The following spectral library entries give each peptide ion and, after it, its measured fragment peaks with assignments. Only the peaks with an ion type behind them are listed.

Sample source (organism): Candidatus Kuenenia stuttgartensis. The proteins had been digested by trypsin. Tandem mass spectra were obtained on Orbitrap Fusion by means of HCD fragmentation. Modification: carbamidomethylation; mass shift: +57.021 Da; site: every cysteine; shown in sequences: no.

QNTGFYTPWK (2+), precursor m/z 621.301
1113.544 <7> = y9
1077.486 <4> = b9-H2O
999.500 <26> = y8
981.490 <4> = y8-H2O
898.452 <38> = y7
841.430 <21> = y6
794.352 <12> = b7-H2O
694.361 <35> = y5
693.304 <8> = b6-H2O
676.350 <9> = y5-H2O
612.300 <42> = p-H2O++
531.296 <31> = y4
531.224 <7> = b5-NH3
530.240 <6> = b5-H2O
513.285 <6> = y4-H2O
430.247 <100> = y3
412.237 <5> = y3-H2O
384.154 <24> = b4-NH3
344.159 <3> = b3
333.194 <18> = y2
327.132 <9> = b3-NH3
326.148 <4> = b3-H2O
284.141 <29> = int PW
265.120 <3> = int YT
256.146 <13> = int PW-CO
243.110 <11> = b2
226.084 <17> = b2-NH3
225.100 <11> = b2-H2O
159.093 <5> = immonium W
147.114 <16> = y1
136.077 <33> = immonium Y
130.087 <8> = y1-NH3
129.103 <10> = y1-H2O
120.082 <10> = immonium F
Match confidence: confident, 99%

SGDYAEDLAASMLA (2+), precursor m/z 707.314
1080.453 <37> = b11
1062.442 <54> = b11-H2O
993.420 <35> = b10
922.383 <72> = b9
904.373 <25> = b9-H2O
851.345 <60> = b8
833.336 <29> = b8-H2O
738.261 <33> = b7
720.250 <32> = b7-H2O
623.235 <27> = b6
494.190 <25> = b5
260.089 <45> = b3
203.140 <100> = y2
136.076 <29> = immonium Y
Match confidence: confident, 99%

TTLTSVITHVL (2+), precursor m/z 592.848
982.598 <60> = y9
964.587 <10> = y9-H2O
869.514 <100> = y8
851.503 <42> = y8-H2O
768.465 <69> = y7
681.433 <26> = y6
582.364 <44> = y5
482.797 <8> = y9-H2O++
469.279 <53> = y4
468.763 <10> = b9-H2O++
451.269 <32> = y4-H2O
417.237 <12> = b4
401.241 <7> = int LTSV
399.226 <12> = b4-H2O
368.231 <54> = y3
352.200 <18> = int ITH
338.184 <23> = int THV
316.188 <12> = b3
298.178 <75> = b3-H2O
239.115 <24> = int TH
237.136 <21> = int HV
231.172 <8> = y2
215.140 <33> = int TL
209.141 <6> = int HV-CO
203.104 <86> = b2
197.130 <6> = int TL-H2O
187.145 <31> = int TL-CO
185.093 <70> = b2-H2O
175.109 <79> = a2
Match confidence: confident, 99%